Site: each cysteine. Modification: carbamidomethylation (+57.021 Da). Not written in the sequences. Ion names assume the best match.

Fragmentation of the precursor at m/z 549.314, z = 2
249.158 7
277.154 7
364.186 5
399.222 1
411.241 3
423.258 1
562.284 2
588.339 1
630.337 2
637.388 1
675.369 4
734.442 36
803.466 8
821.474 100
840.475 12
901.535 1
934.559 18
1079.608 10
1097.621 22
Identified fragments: {"423.26": "y3 +YIK", "637.39": "y4 +K(hib)", "734.44": "y5 +P", "821.47": "y6 +S", "411.24": "y6++", "934.56": "y7 +L", "277.15": "b2 +YL", "364.19": "b3 +S", "675.37": "b5 +PK(hib)", "803.47": "y6-H2O", "249.16": "a2", "1097.62": "p", "399.22": "internal SPK(hib)", "562.28": "internal SPK(hib)Y", "588.34": "internal PK(hib)YI"}
Candidate peptides: {"YLSPK(hib)YIK": "90%"}
Modifications: hydroxyisobutyrylation on K5 | Formula: C54H84N10O14 | Intensity explained: 90% | Backbone bonds with an ion: 5 of 7 | Protein: Eukaryotic initiation factor 4A-I (Eif4a1, P60843) | Species: Mus musculus | Precursor neutral mass: 1096.613 Da | Stretches of unproven order: Y6-K8

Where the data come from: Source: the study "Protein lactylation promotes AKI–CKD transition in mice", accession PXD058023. The specimen is from Mus musculus. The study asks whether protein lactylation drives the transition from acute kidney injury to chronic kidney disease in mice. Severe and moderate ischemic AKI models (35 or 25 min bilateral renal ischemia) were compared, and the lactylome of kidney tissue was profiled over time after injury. Recorded for this sample: material: kidney. Cleavage enzyme: trypsin. MS instrument: timsTOF Pro. Charge deconvolution was applied to those fragments whose charge was readable.